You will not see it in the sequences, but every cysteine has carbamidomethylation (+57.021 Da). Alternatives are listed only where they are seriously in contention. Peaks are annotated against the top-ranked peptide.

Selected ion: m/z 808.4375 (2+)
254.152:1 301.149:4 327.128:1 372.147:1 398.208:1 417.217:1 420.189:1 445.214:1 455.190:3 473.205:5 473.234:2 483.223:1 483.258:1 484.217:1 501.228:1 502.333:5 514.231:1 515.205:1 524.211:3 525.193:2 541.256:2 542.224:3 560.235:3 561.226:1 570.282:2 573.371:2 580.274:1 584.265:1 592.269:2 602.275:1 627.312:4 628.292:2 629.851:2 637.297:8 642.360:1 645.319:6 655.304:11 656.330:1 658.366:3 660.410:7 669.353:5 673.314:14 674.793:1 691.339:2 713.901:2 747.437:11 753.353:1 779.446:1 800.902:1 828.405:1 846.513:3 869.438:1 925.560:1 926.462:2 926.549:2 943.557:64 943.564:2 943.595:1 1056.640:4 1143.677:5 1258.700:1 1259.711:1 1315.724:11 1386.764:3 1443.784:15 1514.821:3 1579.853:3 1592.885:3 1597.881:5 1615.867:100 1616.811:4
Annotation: {"502.333": "y5", "573.371": "y6 +A", "660.410": "y7 +S", "747.437": "y8 +S", "846.513": "y9 +V", "943.557": "y10 +P", "1056.640": "y11 +L", "1143.677": "y12 +S", "1258.700": "y13 +D", "629.851": "y13++", "1315.724": "y14 +G", "658.366": "y14++", "1386.764": "y15 +A", "1443.784": "y16 +G", "1514.821": "y17 +A", "301.149": "b4", "473.205": "b6 +GD", "560.235": "b7 +S", "673.314": "b8 +L", "869.438": "b10 +PV", "925.560": "y10-H2O", "455.190": "b6-H2O", "542.224": "b7-H2O", "655.304": "b8-H2O", "645.319": "a8", "1615.867": "p", "1259.711": "y13 isotope"}
Candidates:
* TAGAGDSLPVSSAGAVKK - 0.99
PTMs: none | Elemental formula: C68H118N20O25 | Precursor mass error: +1.7 ppm | Intensity explained: 77% | Cleavages seen: 13 of 17 | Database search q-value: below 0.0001 | Protein match: Histone H2A (H2Abd, B2ZF75) | Order taken from the database: G14-K18

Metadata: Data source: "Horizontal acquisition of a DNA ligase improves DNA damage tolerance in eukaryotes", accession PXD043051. Biological source: Adineta vaga. Conditions of this sample: material: whole animal soluble protein extract. Protease for the digest: trypsin. MS/MS acquired on timsTOF Pro.